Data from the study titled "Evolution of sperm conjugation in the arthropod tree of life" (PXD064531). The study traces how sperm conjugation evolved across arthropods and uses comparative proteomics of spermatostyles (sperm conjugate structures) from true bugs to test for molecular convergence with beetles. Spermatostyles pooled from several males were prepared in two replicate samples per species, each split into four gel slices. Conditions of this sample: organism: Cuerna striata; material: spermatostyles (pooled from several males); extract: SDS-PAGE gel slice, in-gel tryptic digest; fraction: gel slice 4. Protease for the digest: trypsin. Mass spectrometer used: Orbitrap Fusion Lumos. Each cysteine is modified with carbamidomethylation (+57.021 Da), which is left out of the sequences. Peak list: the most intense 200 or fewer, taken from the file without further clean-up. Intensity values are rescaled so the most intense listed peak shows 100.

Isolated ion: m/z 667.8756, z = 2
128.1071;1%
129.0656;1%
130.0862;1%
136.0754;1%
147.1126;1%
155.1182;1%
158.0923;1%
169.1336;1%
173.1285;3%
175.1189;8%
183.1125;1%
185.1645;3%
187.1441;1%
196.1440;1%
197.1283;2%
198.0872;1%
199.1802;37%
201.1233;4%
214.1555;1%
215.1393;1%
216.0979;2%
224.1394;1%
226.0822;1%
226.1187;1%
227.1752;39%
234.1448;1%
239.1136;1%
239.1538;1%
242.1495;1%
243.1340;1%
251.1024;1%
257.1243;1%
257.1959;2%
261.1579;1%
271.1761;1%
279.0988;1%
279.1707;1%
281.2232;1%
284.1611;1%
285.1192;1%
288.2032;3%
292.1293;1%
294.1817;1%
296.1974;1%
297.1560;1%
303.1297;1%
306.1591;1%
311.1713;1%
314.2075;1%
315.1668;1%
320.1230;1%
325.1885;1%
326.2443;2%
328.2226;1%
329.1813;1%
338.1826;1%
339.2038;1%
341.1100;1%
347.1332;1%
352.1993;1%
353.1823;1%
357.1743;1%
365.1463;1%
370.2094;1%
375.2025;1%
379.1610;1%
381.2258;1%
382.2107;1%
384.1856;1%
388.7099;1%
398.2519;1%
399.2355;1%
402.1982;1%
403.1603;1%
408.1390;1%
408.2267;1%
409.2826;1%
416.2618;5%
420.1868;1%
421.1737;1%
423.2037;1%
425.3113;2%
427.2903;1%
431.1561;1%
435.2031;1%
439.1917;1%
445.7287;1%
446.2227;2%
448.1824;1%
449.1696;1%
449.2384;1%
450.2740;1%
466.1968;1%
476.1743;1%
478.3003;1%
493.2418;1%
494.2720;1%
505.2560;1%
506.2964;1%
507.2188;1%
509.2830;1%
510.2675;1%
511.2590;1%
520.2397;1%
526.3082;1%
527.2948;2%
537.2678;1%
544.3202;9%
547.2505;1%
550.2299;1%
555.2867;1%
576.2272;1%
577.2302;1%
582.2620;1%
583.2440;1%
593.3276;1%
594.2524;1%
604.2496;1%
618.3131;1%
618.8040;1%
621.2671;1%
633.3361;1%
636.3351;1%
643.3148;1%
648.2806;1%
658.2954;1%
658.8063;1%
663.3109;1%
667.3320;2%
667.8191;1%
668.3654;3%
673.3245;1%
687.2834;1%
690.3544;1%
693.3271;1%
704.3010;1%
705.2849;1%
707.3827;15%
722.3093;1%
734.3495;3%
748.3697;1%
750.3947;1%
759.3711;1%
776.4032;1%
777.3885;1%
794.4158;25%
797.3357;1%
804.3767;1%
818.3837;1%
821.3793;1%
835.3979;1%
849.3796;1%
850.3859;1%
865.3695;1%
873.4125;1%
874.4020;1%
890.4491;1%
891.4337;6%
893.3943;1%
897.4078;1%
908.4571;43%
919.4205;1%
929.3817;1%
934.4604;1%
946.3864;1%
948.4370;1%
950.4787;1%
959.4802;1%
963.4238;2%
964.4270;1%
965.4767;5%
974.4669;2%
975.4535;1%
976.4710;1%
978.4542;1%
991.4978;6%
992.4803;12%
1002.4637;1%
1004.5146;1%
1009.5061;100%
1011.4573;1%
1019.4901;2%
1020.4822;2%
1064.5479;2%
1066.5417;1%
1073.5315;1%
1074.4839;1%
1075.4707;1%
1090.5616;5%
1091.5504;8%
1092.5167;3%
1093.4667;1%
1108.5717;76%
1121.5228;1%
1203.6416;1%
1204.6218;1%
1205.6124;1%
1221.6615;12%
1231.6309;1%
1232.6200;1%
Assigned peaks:
  175.12 y1
  288.20 y2
  416.26 y3
  544.32 y4
  707.38 y5
  794.42 y6
  908.46 y7
  1009.51 y8
  505.26 y8++
  1108.57 y9
  1221.66 y10
  227.18 b2
  326.24 b3
  427.29 b4
  158.09 y1-NH3
  271.18 y2-NH3
  398.25 y3-H2O
  399.24 y3-NH3
  526.31 y4-H2O
  527.29 y4-NH3
  690.35 y5-NH3
  776.40 y6-H2O
  777.39 y6-NH3
  388.71 y6-H2O++
  890.45 y7-H2O
  891.43 y7-NH3
  445.73 y7-H2O++
  446.22 y7-NH3++
  991.50 y8-H2O
  992.48 y8-NH3
  1090.56 y9-H2O
  1091.55 y9-NH3
  1203.64 y10-H2O
  1204.62 y10-NH3
  409.28 b4-H2O
  199.18 a2
  173.13 internal VT-CO
  183.11 internal VT-H2O
  198.09 internal TN-H2O
  201.12 internal VT
  214.16 internal QL-CO
  216.10 internal TN
  242.15 internal QL
  251.10 internal SY
  257.12 internal QQ
  285.12 internal TNS-H2O
  292.13 internal YQ
  296.20 internal LVT-H2O
  297.16 internal VTN-H2O
  303.13 internal TNS
  314.21 internal LVT
  315.17 internal VTN
  347.13 internal NSY-H2O
  365.15 internal NSY
  370.21 internal QQL
  379.16 internal SYQ
  402.20 internal VTNS
  420.19 internal YQQ
  466.20 internal TNSY
  507.22 internal SYQQ
  136.08 imm(Y)
ID: ILVTNSYQQLR (confidence 99%)
Formula: C59H99N17O18; Explained intensity: 81%; Backbone bonds with an ion: 10 of 10; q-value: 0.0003; Precursor neutral mass: 1333.737 Da